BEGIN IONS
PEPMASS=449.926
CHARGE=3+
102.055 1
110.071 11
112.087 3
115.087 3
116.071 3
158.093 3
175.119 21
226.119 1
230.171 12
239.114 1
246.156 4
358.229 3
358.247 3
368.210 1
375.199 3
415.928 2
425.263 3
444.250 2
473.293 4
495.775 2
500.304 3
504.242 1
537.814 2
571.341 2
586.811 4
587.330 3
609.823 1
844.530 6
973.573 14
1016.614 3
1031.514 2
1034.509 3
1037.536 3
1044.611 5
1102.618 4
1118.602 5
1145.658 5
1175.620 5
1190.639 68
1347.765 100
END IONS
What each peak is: 102.055 imm E, 112.087 imm R-NH3, 158.093 y1-NH3, 175.119 y1, 230.171 intact tag, 246.156 y2, 358.229 b1, 358.247 b2^2+, 375.199 y3, 444.250 precursor-NH3^3+, 495.775 y6^2+, 504.242 y4, 587.330 b6^2+, 844.530 b3, 973.573 b4, 1102.618 b5, 1347.765 precursor
Best candidate: (+229.16)-QK(+229.16)EEEAR (0.75) / (+229.16)-QK(+229.16)EEAER (0.25)
More than one peptide fits the precursor and some of the fragments.
Measured neutral mass: 1346.756 Da

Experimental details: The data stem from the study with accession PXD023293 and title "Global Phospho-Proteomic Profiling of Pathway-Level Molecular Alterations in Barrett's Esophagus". Species: Homo sapiens. Experimental condition: material: esophageal biopsy; multiplexed: Barrett's esophagus, paired adjacent normal and non-Barrett's control biopsies. Protein cleavage by trypsin. Measurements were performed with Q Exactive HF-X as the instrument. The peak lists were processed by MaxQuant, which moves fragments of known charge to their 1+ m/z.